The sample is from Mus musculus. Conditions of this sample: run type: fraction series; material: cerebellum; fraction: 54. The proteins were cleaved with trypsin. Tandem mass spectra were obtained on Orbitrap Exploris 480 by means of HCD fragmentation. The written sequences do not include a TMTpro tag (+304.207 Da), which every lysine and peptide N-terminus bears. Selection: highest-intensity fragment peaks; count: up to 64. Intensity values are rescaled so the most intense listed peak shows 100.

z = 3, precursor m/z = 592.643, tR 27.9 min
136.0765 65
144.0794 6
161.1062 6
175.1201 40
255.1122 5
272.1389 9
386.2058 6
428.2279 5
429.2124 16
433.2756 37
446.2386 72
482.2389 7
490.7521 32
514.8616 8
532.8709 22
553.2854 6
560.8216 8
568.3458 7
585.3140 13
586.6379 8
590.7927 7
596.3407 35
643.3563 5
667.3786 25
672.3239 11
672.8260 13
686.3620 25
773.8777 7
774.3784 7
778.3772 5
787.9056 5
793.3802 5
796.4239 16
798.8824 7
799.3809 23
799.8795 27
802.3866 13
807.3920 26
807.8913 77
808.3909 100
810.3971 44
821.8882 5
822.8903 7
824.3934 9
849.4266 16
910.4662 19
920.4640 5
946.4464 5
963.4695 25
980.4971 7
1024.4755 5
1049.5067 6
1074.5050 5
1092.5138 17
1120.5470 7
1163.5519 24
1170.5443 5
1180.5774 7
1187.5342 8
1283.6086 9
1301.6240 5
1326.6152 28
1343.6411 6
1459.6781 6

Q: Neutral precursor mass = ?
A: The m/z less the proton mass (1.00728), all multiplied by 3, is 1774.907 Da.

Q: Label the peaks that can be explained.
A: 175.1201 y1 +R; 446.2386 y4 +PSS; 980.4971 y8; 490.7521 y8²⁺; 1180.5774 y10 +AE; 590.7927 y10²⁺; 1343.6411 y11 +Y; 672.3239 y11²⁺; 433.2756 b1 +Q; 596.3407 b2 +Y; 667.3786 b3 +A; 796.4239 b4 +E; 910.4662 b5 +N; 428.2279 y4-H2O; 429.2124 y4-NH3; 585.3140 y5-NH3; 686.3620 y6-NH3; 849.4266 y7-NH3; 963.4695 y8-NH3; 482.2389 y8-NH3²⁺; 1092.5138 y9-NH3; 1163.5519 y10-NH3; 1326.6152 y11-NH3; 568.3458 a2; 586.6379 precursor-H2O³⁺; 136.0765 immonium Y; 672.8260 y11²⁺ isotope

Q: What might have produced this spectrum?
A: QYAENYTRPSSR
Match confidence: confident

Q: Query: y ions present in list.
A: y1, y4, y8, y10 and y11.

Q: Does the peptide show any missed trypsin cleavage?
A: Count: 0.

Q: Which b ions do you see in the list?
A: b1, b2, b3, b4 and b5.

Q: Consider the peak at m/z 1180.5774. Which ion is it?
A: mz=1180.5774; ion=y10; description=the last 10 residues (AENYTRPSSR), charge 1+